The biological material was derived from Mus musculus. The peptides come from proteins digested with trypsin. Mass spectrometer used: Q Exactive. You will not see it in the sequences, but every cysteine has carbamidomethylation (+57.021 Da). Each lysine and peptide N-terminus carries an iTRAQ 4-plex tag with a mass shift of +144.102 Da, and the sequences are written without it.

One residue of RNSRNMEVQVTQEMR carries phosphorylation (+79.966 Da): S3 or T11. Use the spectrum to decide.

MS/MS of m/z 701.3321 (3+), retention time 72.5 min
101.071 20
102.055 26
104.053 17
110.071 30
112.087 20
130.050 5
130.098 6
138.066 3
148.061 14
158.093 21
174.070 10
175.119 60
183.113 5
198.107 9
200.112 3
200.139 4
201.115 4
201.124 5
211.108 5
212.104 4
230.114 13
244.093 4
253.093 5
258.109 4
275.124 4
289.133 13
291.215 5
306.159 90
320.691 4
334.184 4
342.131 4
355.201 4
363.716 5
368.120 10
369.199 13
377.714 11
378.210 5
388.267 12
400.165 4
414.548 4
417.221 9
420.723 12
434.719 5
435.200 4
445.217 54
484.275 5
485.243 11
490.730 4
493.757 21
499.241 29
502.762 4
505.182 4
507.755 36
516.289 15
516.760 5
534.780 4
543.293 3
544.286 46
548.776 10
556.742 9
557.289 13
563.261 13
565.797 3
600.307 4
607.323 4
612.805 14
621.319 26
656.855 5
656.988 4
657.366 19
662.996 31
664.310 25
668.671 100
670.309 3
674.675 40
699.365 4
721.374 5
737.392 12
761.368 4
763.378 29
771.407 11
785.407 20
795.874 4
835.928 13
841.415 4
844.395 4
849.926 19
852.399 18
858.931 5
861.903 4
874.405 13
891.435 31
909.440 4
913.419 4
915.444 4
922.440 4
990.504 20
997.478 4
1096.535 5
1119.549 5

Result: site S3, RNS(+79.97)RNMEVQVTQEMR. Placement on S3 fits y5 at 664.310, y6 at 763.378 and y7 at 891.435; placement on T11 does not.

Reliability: 0.99
Assigned peaks: precursor-H3PO4+++ at 668.671, y2 at 306.159, y1 at 175.119, b7-H3PO4++ at 507.755, y7 at 891.435, y6 at 763.378, E immonium at 102.055, b9-H3PO4++ at 621.319, y5 at 664.310, y1-NH3 at 158.093, R-NH3 immonium at 112.087, Q immonium at 101.071, y8 at 990.504, b12-H3PO4++ at 785.407, b13-H3PO4++ at 849.926, b5 at 852.399, M immonium at 104.053, TQ internal at 230.114, y4 at 563.261, y2-NH3 at 289.133, y7-NH3 at 874.405, b8-H3PO4++ at 557.289, b5-H3PO4++ at 377.714, b7++ at 556.742, b3-H3PO4 at 484.275, b11-H3PO4++ at 721.374, VT internal at 201.124, y9 at 1119.549, VT-H2O internal at 183.113, y3 at 435.200, b4-H3PO4++ at 320.691, QE internal at 258.109, b11-H2O++ at 761.368, b14-H3PO4++ at 915.444, TQ-H2O internal at 212.104, b9++ at 670.309